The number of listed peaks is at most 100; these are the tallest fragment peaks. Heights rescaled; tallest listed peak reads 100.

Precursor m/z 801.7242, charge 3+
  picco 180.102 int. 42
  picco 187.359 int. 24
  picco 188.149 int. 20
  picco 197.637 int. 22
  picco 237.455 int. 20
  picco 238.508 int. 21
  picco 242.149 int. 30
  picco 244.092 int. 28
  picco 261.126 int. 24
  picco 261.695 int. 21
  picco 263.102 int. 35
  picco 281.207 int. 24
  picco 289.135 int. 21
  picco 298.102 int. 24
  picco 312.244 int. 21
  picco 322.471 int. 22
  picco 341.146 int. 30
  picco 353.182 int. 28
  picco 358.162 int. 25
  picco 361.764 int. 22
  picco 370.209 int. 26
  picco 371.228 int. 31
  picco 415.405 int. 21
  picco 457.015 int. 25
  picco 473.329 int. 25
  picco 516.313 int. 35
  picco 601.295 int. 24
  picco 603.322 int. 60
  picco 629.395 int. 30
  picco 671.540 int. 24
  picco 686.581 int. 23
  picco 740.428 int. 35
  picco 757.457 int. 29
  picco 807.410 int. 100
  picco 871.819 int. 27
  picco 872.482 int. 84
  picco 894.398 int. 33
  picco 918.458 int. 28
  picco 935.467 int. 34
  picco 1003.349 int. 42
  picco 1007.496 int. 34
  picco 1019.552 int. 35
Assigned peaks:
516.313 y4
629.395 y5
757.457 y6
872.482 y7
1019.552 y8
261.126 b2
894.398 b7
371.228 y3-NH3
740.428 y6-NH3
370.209 int. QLQ
Peptide call: LM[+15.9949]KNEFDLDDFFDQLQQLK (90%)
PTMs: oxidation on M2; Theoretical neutral mass: 2402.1464 Da; Intensity explained: 28%; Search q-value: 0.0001; From protein: Signal recognition particle protein (ffh, Q8KD87); Species: Chlorobaculum tepidum; Order not fixed by the main ion series: L1-M2, K3-D7, L8-F11, Q16-K19
Probable second peptide in the scan: VAAEQGLWILEDAAQGFGGTVGGR (3+), giving b3 242.149, y7 603.322, y9 807.410, y10 935.467

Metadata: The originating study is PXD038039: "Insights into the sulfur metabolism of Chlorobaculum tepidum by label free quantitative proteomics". Organism(s): Chlorobaculum tepidum TLS. The sample: material: whole cell lysate; time: 40 hours post incubation. Digestion of the proteins employed trypsin. Precursors were fragmented using HCD.